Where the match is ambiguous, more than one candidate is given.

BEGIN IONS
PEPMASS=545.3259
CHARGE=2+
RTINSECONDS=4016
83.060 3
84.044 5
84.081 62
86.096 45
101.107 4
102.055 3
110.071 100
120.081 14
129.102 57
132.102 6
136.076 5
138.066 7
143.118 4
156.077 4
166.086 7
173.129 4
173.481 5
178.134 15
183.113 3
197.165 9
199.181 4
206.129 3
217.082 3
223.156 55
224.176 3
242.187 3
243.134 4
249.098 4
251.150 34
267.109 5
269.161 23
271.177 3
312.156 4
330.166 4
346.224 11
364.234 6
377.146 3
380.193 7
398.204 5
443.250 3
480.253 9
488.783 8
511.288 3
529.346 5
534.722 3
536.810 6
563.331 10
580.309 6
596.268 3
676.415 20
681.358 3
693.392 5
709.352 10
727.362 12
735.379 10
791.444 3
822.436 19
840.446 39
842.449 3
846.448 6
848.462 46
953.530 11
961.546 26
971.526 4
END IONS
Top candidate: KIGDFGLARI - 0.85 / KLGDFGLARI - 0.15
Calculated mass: 1088.6342 Da | Error: +2.8 ppm | Share of listed intensity explained: 30% | Bonds covered: 6 of 9 | Measured neutral mass: 1088.637 Da
Identified fragments for the leading candidate:
ion	m/z
K-NH3 immonium	84.081
L/I immonium	86.096
a1	101.107
F immonium	120.081
y1	132.102
b2-H2O	224.176
b2	242.187
y2-NH3	271.177
int. GDFG	377.146
y5	529.346
precursor-NH3++	536.810
y6	676.415
y7	791.444
y8	848.462
y9	961.546
Looks chimeric with: HIISELEHL [z=2] - b2 251.150, y2 269.161, b3 364.234, y3 398.204, y4 511.288, b5 580.309, b6 693.392, y6 727.362, b7 822.436, y7 840.446, y8 953.530

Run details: Source species: Homo sapiens. Conditions of this sample: run type: fraction series; strain: SK-N-MC expressing HLA-A*02:01; material: cells; health: Ewing sarcoma; treatment: interferon gamma; dose: 100 IU/mL; time: 24 h; extract: HLA class I peptides (bb7.2 immunoprecipitation); fraction: 5. The peptides under study were measured in the absence of a protease digestion step. Mass spectrometer: Orbitrap Fusion. Fragmentation method: HCD.